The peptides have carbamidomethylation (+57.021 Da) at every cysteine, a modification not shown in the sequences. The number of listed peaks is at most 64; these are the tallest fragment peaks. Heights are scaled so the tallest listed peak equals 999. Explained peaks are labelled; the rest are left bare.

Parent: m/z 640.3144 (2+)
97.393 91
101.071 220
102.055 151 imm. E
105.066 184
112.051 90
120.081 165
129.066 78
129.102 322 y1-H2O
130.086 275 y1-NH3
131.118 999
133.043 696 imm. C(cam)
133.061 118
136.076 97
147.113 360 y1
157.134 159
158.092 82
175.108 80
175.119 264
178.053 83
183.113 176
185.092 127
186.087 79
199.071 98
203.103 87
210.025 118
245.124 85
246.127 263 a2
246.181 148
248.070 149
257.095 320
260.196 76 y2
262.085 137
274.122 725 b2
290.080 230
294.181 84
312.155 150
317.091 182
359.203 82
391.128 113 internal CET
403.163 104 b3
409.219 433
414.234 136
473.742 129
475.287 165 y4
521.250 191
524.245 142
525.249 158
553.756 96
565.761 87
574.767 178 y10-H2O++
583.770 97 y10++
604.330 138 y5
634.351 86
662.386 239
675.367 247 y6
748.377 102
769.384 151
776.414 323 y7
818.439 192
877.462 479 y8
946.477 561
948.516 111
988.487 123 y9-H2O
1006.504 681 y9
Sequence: LCETTAENTLK
Probability: 0.99
Modifications: only the fixed ones
Molecular formula: C52H90N14O21S
Explained intensity: 42%
Bonds covered: 9 of 10
Source protein: SUEL-type lectin domain-containing protein (PLOB_00049747, A0ABN8PZ44)
Taxon: Porites lobata
Observed mass: 1278.614 Da
Residues the ladder does not order: N8-T9

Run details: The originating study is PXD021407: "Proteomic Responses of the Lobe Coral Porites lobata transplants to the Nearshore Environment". The sample was prepared from Porites lobata. Recorded for this sample: material: coral fragment; extract: host S9 post-mitochondrial protein fraction, tryptic digest. Protein digestion was performed with trypsin. Fragmentation was carried out by HCD, with Q Exactive as the instrument.